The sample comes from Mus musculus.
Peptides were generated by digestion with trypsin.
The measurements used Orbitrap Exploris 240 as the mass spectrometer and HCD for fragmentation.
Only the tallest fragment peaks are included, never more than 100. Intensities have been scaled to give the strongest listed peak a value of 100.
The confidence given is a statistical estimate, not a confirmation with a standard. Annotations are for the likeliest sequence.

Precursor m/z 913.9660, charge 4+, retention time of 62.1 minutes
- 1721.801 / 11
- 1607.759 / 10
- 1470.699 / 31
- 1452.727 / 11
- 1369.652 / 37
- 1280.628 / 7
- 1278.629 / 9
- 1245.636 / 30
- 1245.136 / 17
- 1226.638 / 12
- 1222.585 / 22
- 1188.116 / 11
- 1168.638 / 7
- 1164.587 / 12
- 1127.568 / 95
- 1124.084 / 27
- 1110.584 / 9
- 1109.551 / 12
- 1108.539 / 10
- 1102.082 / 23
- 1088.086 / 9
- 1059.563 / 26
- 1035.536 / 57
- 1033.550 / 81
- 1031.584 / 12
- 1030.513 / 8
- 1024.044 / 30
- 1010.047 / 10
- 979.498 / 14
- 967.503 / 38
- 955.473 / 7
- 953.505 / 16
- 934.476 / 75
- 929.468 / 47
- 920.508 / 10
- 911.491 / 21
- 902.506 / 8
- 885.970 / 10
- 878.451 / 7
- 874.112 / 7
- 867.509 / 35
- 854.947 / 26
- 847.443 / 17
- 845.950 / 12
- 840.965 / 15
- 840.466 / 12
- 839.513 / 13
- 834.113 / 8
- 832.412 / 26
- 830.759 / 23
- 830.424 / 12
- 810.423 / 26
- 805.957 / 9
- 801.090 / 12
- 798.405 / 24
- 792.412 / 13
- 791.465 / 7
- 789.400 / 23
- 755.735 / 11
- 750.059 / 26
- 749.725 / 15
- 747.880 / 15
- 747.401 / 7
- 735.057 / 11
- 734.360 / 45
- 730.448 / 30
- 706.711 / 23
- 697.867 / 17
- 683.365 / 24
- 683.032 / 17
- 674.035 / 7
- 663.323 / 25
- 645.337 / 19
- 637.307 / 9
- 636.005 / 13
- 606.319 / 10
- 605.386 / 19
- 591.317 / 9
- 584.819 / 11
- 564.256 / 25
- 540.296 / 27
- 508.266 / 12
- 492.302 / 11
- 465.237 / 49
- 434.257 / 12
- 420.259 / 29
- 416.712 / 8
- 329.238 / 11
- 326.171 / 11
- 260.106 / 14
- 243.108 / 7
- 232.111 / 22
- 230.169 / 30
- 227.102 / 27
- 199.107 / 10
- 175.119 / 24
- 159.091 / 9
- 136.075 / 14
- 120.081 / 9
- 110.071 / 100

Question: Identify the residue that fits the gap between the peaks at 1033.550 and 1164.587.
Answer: Observed 131.037, residue mass 131.040, matched to methionine (M).

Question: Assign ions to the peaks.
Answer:
110.071  imm. H
120.081  imm. F
136.075  imm. Y
175.119  y1
230.169  cleaved tag
508.266  y10-H2O++
564.256  y5
645.337  b11+++
663.323  y6
683.032  b12+++
683.365  b12+++ M+1
706.711  b13+++
734.360  y7
749.725  b14+++
750.059  b14+++ M+1
792.412  b15+++
805.957  b9++
830.424  b16+++
830.759  b16+++ M+1
847.443  y8
874.112  b17+++
885.970  b10++
934.476  y9
967.503  b11++
1024.044  b12++
1033.550  y10
1059.563  b13++
1124.084  b14++
1164.587  y11
1188.116  b15++
1245.136  b16++
1245.636  b16++ M+1
1278.629  y12

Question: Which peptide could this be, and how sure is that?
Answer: [TMT6plex]-K[TMT6plex]EHPDRFIEC[Carbamidomethyl]YIAEQNMVSIAVGC[Carbamidomethyl]ATR
Posterior probability: 0.99

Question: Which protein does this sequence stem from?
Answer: Transketolase (Tkt, P40142), residues 353 to 379.

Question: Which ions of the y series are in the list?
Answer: y1, y5, y6, y7, y8, y9, y10, y11 and y12.